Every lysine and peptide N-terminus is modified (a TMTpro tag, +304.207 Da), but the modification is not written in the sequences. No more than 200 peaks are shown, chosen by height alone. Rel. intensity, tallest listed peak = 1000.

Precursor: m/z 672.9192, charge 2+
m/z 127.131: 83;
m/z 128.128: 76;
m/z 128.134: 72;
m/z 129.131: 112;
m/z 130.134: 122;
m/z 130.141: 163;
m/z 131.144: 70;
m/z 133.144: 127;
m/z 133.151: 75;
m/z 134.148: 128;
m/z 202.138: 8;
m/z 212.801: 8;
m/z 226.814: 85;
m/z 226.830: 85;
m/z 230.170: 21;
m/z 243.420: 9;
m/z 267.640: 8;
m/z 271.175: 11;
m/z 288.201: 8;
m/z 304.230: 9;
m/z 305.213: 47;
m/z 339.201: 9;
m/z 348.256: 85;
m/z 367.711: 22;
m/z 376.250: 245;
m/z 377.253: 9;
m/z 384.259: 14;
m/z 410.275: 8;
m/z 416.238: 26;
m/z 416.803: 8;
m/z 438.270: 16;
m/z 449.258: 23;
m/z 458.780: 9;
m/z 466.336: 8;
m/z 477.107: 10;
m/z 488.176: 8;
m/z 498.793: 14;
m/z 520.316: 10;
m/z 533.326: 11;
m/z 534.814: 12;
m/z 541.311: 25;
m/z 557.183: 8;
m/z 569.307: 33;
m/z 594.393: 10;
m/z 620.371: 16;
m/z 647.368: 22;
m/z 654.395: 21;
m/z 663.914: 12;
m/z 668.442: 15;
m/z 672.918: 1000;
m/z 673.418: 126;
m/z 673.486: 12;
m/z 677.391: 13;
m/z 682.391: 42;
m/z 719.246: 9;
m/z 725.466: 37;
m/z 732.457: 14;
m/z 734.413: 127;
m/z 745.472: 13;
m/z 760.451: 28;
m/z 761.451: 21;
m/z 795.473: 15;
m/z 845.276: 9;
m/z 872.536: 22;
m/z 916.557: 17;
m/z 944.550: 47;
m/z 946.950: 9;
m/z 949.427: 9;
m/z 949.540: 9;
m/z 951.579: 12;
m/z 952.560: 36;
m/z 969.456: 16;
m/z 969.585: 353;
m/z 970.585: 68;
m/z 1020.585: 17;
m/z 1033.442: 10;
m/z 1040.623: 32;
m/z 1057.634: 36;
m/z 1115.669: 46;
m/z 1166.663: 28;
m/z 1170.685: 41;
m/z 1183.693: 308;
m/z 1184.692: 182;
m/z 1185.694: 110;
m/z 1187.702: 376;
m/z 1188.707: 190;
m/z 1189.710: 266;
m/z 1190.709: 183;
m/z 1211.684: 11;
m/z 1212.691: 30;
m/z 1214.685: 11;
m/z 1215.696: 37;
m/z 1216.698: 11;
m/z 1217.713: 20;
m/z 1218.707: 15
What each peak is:
y2: 288.20
y6: 668.44
y7: 725.47
y8: 872.54
y9: 969.59
b1: 376.25
b3: 620.37
b4: 677.39
b5: 734.41
b7: 944.55
b8: 1057.63
y2-NH3: 271.18
y3-NH3: 384.26
y5-NH3: 594.39
y9-NH3: 952.56
a1: 348.26
a7: 916.56
precursor-H2O++: 663.91
precursor++: 672.92
int PFGGPL: 569.31
cleaved tag: 305.21
reporter: 127.13
reporter: 128.13
reporter: 128.13
reporter: 129.13
reporter: 130.13
reporter: 130.14
reporter: 131.14
reporter: 133.14
reporter: 133.15
reporter: 134.15
b1 iso1: 377.25
precursor++ iso1: 673.42
y9 iso1: 970.59
Best hit: APFGGPLLIR
Conf.: 0.99
Modified residues: only the fixed ones | Explained intensity: 56% | Backbone bonds with an ion: 7 of 9 | Observed mass: 1343.824 Da

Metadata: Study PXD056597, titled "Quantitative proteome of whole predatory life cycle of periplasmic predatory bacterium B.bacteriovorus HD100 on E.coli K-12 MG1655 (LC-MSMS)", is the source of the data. The biological source of the sample is Bdellovibrio bacteriovorus HD100. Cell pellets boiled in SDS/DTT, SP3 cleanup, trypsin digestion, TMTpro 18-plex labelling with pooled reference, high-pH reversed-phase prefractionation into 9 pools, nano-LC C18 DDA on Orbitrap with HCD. The sample: strain: HD100 and K-12 MG1655; material: cell pellet; genotype: wild type; medium: Ca/HEPES buffer. Digestion protease: trypsin. Data acquired on Orbitrap Fusion Lumos.